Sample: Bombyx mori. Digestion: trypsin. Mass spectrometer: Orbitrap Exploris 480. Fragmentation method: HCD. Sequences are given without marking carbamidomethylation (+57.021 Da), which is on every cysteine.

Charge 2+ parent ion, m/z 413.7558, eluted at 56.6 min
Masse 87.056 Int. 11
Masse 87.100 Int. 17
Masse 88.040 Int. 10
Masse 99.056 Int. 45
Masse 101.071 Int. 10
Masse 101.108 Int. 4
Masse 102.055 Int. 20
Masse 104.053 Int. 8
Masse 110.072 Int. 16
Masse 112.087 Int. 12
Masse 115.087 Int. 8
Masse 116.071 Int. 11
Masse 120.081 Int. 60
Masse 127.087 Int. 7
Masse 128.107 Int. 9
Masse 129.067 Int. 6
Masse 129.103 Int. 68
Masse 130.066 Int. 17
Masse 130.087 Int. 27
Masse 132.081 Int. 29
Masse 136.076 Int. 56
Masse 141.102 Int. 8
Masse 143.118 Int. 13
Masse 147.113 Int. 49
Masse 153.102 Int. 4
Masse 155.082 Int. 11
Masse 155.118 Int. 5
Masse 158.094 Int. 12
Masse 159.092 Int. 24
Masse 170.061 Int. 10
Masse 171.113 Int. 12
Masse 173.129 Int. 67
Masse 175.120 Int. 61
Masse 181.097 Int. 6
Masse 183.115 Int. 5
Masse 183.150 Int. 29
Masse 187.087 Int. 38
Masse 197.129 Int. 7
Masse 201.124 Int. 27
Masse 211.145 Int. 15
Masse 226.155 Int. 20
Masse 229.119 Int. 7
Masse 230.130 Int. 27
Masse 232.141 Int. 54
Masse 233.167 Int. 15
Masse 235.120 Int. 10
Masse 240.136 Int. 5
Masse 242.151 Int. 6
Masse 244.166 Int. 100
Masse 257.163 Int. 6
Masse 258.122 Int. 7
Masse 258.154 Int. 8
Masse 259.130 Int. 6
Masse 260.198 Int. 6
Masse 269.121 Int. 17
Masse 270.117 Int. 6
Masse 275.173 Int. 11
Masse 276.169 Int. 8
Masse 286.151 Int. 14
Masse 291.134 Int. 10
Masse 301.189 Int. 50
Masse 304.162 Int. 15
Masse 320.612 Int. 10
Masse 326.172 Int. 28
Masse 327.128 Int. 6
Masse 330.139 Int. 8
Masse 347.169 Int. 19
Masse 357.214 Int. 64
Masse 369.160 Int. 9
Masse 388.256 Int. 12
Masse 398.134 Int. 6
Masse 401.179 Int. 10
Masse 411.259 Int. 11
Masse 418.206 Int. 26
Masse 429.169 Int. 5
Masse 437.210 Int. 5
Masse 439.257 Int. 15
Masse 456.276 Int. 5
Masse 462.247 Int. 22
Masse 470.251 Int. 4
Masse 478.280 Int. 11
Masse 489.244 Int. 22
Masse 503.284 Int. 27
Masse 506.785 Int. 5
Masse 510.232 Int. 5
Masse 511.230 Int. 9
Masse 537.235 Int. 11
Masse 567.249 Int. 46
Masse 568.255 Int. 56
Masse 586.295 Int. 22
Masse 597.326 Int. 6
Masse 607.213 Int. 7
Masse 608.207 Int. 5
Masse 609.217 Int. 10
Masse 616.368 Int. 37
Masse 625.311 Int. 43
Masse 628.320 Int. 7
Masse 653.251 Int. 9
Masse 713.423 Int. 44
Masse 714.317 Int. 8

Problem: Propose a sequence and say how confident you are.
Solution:
1. IPLDIQK, probability 99%

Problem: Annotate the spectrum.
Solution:
147.11: y1
275.17: y2
388.26: y3
503.28: y4
616.37: y5
713.42: y6
357.21: y6^2
211.15: b2
439.26: b4
129.10: y1-H2O
130.09: y1-NH3
257.16: y2-H2O
183.15: a2
411.26: a4
88.04: immonium D
101.07: immonium Q
101.11: immonium K